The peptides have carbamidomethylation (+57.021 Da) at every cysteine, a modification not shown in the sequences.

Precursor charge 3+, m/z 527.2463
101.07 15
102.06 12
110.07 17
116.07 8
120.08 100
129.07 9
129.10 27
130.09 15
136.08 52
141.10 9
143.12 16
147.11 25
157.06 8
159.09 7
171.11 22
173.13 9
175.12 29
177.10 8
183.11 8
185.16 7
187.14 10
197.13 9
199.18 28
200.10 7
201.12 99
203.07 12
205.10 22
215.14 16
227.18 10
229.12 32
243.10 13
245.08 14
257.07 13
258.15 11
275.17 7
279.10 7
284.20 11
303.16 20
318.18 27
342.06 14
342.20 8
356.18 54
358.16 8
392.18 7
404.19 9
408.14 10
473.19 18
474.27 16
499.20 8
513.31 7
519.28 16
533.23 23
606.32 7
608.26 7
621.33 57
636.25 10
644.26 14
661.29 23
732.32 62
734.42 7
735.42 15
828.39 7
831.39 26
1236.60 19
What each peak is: 175.12 y1; 404.19 y3; 533.23 y4; 661.29 y5; 732.32 y6; 831.39 y7; 229.12 b2; 358.16 b3; 473.19 b4; 636.25 b5; 644.26 y5-NH3; 201.12 a2; 608.26 a5; 284.20 int(IVA); 392.18 int(DYI); 408.14 int(EDY); 101.07 imm. Q; 102.06 imm. E; 136.08 imm. Y
Matches:
1. DIEDYIVAQENDR (0.99)
Modifications: none
Calculated monoisotopic mass: 1578.7162 Da
Precursor error: +0.6 ppm
Share of listed intensity explained: 38%
Cleavages seen: 10 of 12
Species: Danio rerio
Measured neutral mass: 1578.717 Da

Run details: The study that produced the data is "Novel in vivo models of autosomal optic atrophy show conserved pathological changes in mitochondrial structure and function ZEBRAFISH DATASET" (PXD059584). Source organism: Danio rerio. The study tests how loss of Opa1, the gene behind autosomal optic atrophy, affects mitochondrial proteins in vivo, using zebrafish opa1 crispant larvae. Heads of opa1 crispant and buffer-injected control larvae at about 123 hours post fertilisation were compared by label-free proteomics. Sample details: material: larval heads. The proteins had been digested by trypsin. Instrument | Q Exactive. Fragment m/z values are singly charged equivalents where a charge could be assigned, and as recorded otherwise.